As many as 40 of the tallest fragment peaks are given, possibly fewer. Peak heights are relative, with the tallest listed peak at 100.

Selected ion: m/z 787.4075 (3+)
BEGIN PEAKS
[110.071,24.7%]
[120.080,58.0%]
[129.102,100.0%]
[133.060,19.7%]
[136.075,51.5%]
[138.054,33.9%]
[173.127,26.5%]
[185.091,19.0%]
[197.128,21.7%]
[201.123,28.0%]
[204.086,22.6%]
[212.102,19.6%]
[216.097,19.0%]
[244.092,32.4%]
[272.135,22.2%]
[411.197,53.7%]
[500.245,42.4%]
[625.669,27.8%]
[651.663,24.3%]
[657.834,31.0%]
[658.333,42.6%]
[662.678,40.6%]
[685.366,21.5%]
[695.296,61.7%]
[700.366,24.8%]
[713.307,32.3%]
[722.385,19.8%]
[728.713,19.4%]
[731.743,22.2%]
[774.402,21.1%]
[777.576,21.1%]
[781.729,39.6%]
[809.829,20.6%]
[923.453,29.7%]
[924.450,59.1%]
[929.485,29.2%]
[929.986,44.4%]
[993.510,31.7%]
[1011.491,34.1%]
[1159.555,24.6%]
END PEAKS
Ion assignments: 133.060: y1; 244.092: y2-H2O; 272.135: b2; 500.245: b8++; 657.834: b11++; 658.333: b11++ 13C; 781.729: prec-NH3+++; 929.485: b16++; 929.986: b16++ 13C; 993.510: b17++
Peptide call: RDRDLEVDTTLKSLSQQIEN (prob. 0.90)
Monoisotopic mass: 2359.1979 Da
Precursor mass error: +1.2 ppm
Bonds covered: 6 of 19
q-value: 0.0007
From protein: Collagen alpha-1(I) chain (COL1A1, P02452)
Neutral mass: 2359.201 Da
Residues whose order the peaks leave open: R1-D2, R3-D8, T9-L11, K12-Q16, I18-E19

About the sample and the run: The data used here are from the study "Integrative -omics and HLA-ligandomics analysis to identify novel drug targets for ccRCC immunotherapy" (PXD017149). The biological source of the sample is Homo sapiens. HLA ligandomics of clear cell renal cell carcinoma tumors, paired non-tumor kidney tissue and benign tissues was used to find tumor-exclusive HLA-presented peptides. These were intersected with ccRCC-enriched pathway genes from transcriptomics to propose immunotherapy targets. Experimental condition: material: tumor tissue; clinical group: clear cell renal cell carcinoma; extract: HLA class II peptides (Tü39 and L243 immunoprecipitation). The samples were not digested with a protease. Precursors were fragmented using HCD; instrument: LTQ Orbitrap.